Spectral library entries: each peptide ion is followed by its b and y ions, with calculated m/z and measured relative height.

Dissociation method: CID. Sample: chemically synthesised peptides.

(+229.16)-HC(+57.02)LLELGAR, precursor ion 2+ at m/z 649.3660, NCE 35
246.156 <2> [y2], 303.178 <4> [y3],
367.229 <25> [b1], 377.218 <8> [b4²⁺],
416.262 <87> [y4], 441.739 <25> [b5²⁺],
498.281 <9> [b6²⁺], 527.260 <46> [b2],
545.304 <11> [y5], 562.310 <3> [b8²⁺],
640.344 <61> [b3], 658.388 <13> [y6],
753.428 <31> [b4], 771.472 <27> [y7],
882.471 <100> [b5], 931.503 <74> [y8],
995.555 <21> [b6], 1052.576 <15> [b7],
1123.613 <21> [b8]

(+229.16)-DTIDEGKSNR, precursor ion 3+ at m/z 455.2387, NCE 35
145.085 <1> [y2²⁺], 175.119 <23> [y1],
188.601 <1> [y3²⁺], 252.648 <5> [y4²⁺],
281.159 <49> [y5²⁺], 289.162 <8> [y2],
345.680 <56> [y6²⁺], 376.194 <82> [y3],
403.194 <19> [y7²⁺], 504.289 <11> [y4],
510.259 <12> [y9²⁺], 538.277 <8> [b8²⁺],
559.329 <23> [b3], 561.310 <23> [y5],
595.299 <19> [b9²⁺], 674.356 <100> [b4],
690.353 <8> [y6], 803.398 <22> [b5],
805.380 <10> [y7], 860.420 <10> [b6]

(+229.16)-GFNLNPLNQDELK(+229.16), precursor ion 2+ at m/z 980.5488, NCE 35
287.192 <1> [b1], 376.276 <20> [y1],
434.260 <6> [b2], 488.269 <1> [y6²⁺],
489.360 <17> [y2], 548.303 <22> [b3],
593.337 <1> [y8²⁺], 618.402 <51> [y3],
661.387 <27> [b4], 733.429 <10> [y4],
775.430 <100> [b5], 861.488 <10> [y5],
872.483 <8> [b6], 985.567 <3> [b7],
1088.615 <4> [y7], 1099.610 <15> [b8],
1185.668 <97> [y8], 1227.668 <8> [b9],
1299.711 <27> [y9], 1342.695 <50> [b10],
1412.795 <8> [y10], 1471.738 <15> [b11],
1526.838 <8> [y11], 1584.822 <19> [b12],
1673.906 <2> [y12]

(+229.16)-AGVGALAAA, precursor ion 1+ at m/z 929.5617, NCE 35
301.207 <6> [b1], 345.213 <7> [y4],
358.229 <7> [b2], 416.250 <2> [y5],
457.297 <14> [b3], 473.272 <2> [y6],
514.319 <12> [b4], 572.340 <3> [y7],
585.356 <35> [b5], 629.362 <14> [y8],
698.440 <54> [b6], 769.477 <80> [b7],
840.514 <100> [b8]

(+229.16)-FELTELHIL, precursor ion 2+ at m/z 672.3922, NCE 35
382.245 <3> [y3], 495.329 <3> [y4],
506.281 <1> [b2], 550.303 <100> [b7²⁺],
606.845 <44> [b8²⁺], 619.365 <2> [b3],
720.413 <2> [b4], 849.456 <21> [b5],
962.540 <54> [b6], 1099.599 <3> [b7]

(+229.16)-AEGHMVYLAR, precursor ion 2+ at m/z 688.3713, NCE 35
246.156 <3> [y2], 301.207 <20> [b1],
359.240 <9> [y3], 376.710 <6> [y6²⁺],
378.189 <59> [b5²⁺], 427.723 <100> [b6²⁺],
430.250 <43> [b2], 445.239 <1> [y7²⁺],
473.750 <2> [y8²⁺], 487.271 <23> [b3],
509.255 <89> [b7²⁺], 522.303 <20> [y4],
538.271 <3> [y9²⁺], 565.797 <18> [b8²⁺],
601.315 <16> [b9²⁺], 621.372 <20> [y5],
624.330 <44> [b4], 752.412 <20> [y6],
755.371 <67> [b5], 854.439 <43> [b6],
889.471 <18> [y7], 946.493 <72> [y8],
1017.503 <25> [b7], 1075.535 <34> [y9],
1130.587 <19> [b8], 1201.624 <34> [b9]

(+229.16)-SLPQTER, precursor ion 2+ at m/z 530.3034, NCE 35
175.119 <46> [y1], 304.162 <5> [y2],
315.664 <2> [y5²⁺], 317.202 <44> [b1],
372.206 <2> [y6²⁺], 405.209 <8> [y3],
430.286 <100> [b2], 630.321 <79> [y5],
655.398 <60> [b4], 743.405 <31> [y6],
756.445 <33> [b5], 885.488 <98> [b6]

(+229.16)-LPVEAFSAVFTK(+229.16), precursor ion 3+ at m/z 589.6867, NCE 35
376.276 <100> [y1], 441.268 <5> [y6²⁺],
477.323 <60> [y2], 514.803 <14> [y7²⁺],
539.375 <5> [b3], 550.321 <2> [y8²⁺],
624.392 <74> [y3], 668.418 <2> [b4],
723.460 <14> [y4], 739.455 <7> [b5],
886.524 <5> [b6], 1044.593 <7> [b8]

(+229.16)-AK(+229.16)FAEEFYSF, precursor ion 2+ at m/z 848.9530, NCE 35
503.310 <19> [b5²⁺], 567.832 <64> [b6²⁺],
641.366 <100> [b7²⁺], 658.465 <3> [b2],
722.897 <92> [b8²⁺], 766.414 <61> [b9²⁺],
805.534 <3> [b3], 876.571 <4> [b4],
1005.613 <7> [b5], 1134.656 <11> [b6],
1281.724 <10> [b7], 1396.699 <2> [y9],
1444.788 <3> [b8]

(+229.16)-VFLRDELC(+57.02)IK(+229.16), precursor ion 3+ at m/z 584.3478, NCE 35
188.642 <3> [y1²⁺], 245.184 <6> [y2²⁺],
325.199 <5> [y3²⁺], 329.239 <23> [b1],
373.250 <25> [b4²⁺], 376.276 <99> [y1],
381.741 <38> [y4²⁺], 430.763 <100> [b5²⁺],
476.307 <29> [b2], 489.360 <78> [y2],
495.285 <83> [b6²⁺], 503.776 <2> [y6²⁺],
551.827 <44> [b7²⁺], 589.391 <25> [b3],
631.842 <32> [b8²⁺], 638.368 <22> [y8²⁺],
649.390 <88> [y3], 688.384 <25> [b9²⁺],
711.902 <52> [y9²⁺], 745.492 <3> [b4],
762.474 <82> [y4], 860.519 <8> [b5],
891.517 <36> [y5], 989.562 <7> [b6],
1006.544 <15> [y6], 1102.646 <3> [b7],
1262.677 <2> [b8], 1375.760 <4> [b9]

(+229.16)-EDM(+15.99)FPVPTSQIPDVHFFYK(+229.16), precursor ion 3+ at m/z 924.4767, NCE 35
376.276 <20> [y1], 474.240 <12> [b2],
485.771 <16> [y5²⁺], 535.305 <28> [y6²⁺],
539.339 <16> [y2], 592.819 <4> [y7²⁺],
621.275 <4> [b3], 641.345 <64> [y8²⁺],
686.407 <40> [y3], 697.887 <12> [y9²⁺],
768.344 <16> [b4], 833.476 <48> [y4],
855.956 <8> [y12²⁺], 904.483 <16> [y13²⁺],
964.465 <100> [b6], 969.977 <16> [b15²⁺],
970.535 <52> [y5], 1002.543 <8> [y15²⁺],
1043.511 <24> [b16²⁺], 1069.603 <8> [y6],
1076.077 <8> [y16²⁺], 1117.046 <8> [b17²⁺],
1149.595 <20> [y17²⁺], 1162.565 <4> [b8],
1184.630 <4> [y7], 1207.109 <12> [y18²⁺],
1281.683 <88> [y8], 1377.656 <12> [b10],
1490.740 <32> [b11], 1702.820 <8> [b13]

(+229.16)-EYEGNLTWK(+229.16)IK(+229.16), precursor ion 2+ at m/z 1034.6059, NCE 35
359.213 <21> [b1], 376.276 <35> [y1],
489.360 <24> [y2], 522.276 <19> [b2],
567.376 <4> [y5²⁺], 623.918 <16> [y6²⁺],
651.319 <45> [b3], 680.939 <2> [y7²⁺],
708.340 <9> [b4], 709.450 <43> [y8²⁺],
773.971 <8> [y9²⁺], 790.430 <43> [b9²⁺],
822.383 <36> [b5], 846.618 <100> [y3],
855.503 <75> [y10²⁺], 935.467 <44> [b6],
1036.515 <5> [b7], 1133.745 <59> [y5],
1222.594 <14> [b8], 1246.829 <22> [y6],
1360.872 <10> [y7], 1417.893 <64> [y8],
1546.936 <21> [y9], 1579.852 <39> [b9],
1692.936 <54> [b10], 1709.999 <27> [y10]

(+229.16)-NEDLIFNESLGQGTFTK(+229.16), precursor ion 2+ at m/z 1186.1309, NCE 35
344.213 <4> [b1], 376.276 <20> [y1],
473.256 <13> [b2], 477.323 <15> [y2],
584.332 <5> [y9²⁺], 588.283 <97> [b3],
624.392 <12> [y3], 701.367 <42> [b4],
725.440 <6> [y4], 782.461 <37> [y5],
814.451 <70> [b5], 892.493 <3> [y14²⁺],
910.520 <5> [y6], 950.007 <8> [y15²⁺],
961.519 <29> [b6], 967.541 <71> [y7],
1014.528 <3> [y16²⁺], 1075.562 <22> [b7],
1080.625 <22> [y8], 1167.657 <100> [y9],
1204.605 <26> [b8], 1291.637 <25> [b9],
1296.700 <20> [y10], 1404.721 <23> [b10],
1410.743 <45> [y11], 1461.742 <10> [b11],
1557.811 <75> [y12], 1589.801 <31> [b12],
1646.822 <8> [b13], 1670.895 <14> [y13],
1747.870 <9> [b14], 1783.979 <52> [y14],
1894.938 <6> [b15], 1899.006 <11> [y15],
1995.986 <8> [b16]